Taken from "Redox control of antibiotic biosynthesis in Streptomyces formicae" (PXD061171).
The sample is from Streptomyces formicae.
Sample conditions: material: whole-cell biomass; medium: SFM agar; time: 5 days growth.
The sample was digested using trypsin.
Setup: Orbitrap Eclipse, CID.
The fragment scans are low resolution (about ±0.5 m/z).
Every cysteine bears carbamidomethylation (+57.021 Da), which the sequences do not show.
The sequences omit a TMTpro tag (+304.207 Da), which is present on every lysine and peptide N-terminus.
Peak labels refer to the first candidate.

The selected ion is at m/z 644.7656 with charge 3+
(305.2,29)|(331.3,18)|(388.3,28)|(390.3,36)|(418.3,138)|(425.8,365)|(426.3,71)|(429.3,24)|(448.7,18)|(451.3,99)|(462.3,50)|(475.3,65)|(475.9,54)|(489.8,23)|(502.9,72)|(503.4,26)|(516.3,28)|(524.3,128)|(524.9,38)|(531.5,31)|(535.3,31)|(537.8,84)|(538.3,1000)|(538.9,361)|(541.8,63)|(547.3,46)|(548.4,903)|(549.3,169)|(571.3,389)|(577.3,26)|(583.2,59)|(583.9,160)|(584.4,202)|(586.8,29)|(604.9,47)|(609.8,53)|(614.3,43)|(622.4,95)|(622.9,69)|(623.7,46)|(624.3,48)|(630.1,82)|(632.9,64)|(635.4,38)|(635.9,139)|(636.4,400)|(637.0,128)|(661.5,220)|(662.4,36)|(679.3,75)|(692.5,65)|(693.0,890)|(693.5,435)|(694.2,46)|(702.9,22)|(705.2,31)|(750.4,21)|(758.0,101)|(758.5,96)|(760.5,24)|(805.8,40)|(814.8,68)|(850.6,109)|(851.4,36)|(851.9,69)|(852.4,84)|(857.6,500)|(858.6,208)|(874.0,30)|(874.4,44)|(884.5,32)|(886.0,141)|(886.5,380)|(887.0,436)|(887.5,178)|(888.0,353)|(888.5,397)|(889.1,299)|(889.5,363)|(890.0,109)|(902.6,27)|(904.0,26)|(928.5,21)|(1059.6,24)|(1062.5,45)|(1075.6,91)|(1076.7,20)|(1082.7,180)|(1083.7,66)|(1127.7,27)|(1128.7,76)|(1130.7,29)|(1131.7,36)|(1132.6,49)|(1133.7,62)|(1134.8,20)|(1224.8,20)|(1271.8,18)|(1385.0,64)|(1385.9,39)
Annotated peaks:
451.3: y1 +K
548.4: y2 +P
661.5: y3 +L
760.5: y4 +V
857.6: y5 +P
1082.7: y8 +PGA
541.8: y8²⁺
758.0: y9²⁺ +K
418.3: b1 +L
850.6: b2 +K
425.8: b2²⁺
502.9: b4²⁺ +PG
1075.6: b5 +A
538.3: b5²⁺
1271.8: b7 +PV
636.4: b7²⁺
1385.0: b8 +L
693.0: b8²⁺
390.3: a1
549.3: y2 iso1
662.4: y3 iso1
851.4: b2 iso1
858.6: y5 iso1
1076.7: b5 iso1
1083.7: y8 iso1
1385.9: b8 iso1
Top candidate: LKPGAPVLPK
Conf.: almost certain, 99%
Chemical formula: C73[13C]21H161N15[15N]6O20 | Calculated monoisotopic mass: 1931.2753 Da | Explained intensity: 45% | Bond coverage: 8 of 9 | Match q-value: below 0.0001 | Observed mass: 1931.275 Da | Stretches of unproven order: P3-G4